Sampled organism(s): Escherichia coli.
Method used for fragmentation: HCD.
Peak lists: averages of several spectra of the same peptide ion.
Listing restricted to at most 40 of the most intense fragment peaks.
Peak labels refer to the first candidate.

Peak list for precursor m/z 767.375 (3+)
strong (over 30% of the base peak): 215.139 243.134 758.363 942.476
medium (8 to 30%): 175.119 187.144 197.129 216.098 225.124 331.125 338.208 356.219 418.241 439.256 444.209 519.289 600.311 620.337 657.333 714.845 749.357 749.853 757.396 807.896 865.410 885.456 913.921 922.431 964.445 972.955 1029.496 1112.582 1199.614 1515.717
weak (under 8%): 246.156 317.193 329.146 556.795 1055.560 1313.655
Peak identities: y1 +R at 175.12; y2 +A at 246.16; y3 +A at 317.19; y4 +T at 418.24; y5 +T at 519.29; y6 +T at 620.34; y7 +H at 757.40; y8 +Q at 885.46; y9 +G at 942.48; y10 +L at 1055.56; y11 +G at 1112.58; y11++ at 556.80; y12 +S at 1199.61; y12++ at 600.31; y13 +N at 1313.66; y13++ at 657.33; y14++ +D at 714.85; y15 +S at 1515.72; y15++ at 758.36; y16++ +V at 807.90; y17++ +D at 865.41; y18++ +N at 922.43; y19++ +T at 972.96; y20++ +L at 1029.50; b2 +EI at 243.13; b3 +L at 356.22; y15-H2O++ at 749.36; y15-NH3++ at 749.85; y18-NH3++ at 913.92; y19-NH3++ at 964.45; b2-H2O at 225.12; b3-H2O at 338.21; b4-H2O at 439.26; a2 at 215.14; internal-TN at 216.10; internal-NDV at 329.15; internal-TND at 331.13; internal-LTND at 444.21
Proposed sequence: EILTNDVSDNSGLGQHTTTAAR
Match probability: 0.99
Modified residues: none
Elemental formula: C93H154N30O38
Calculated monoisotopic mass: 2299.1040 Da
Residues the ladder does not order: E1-I2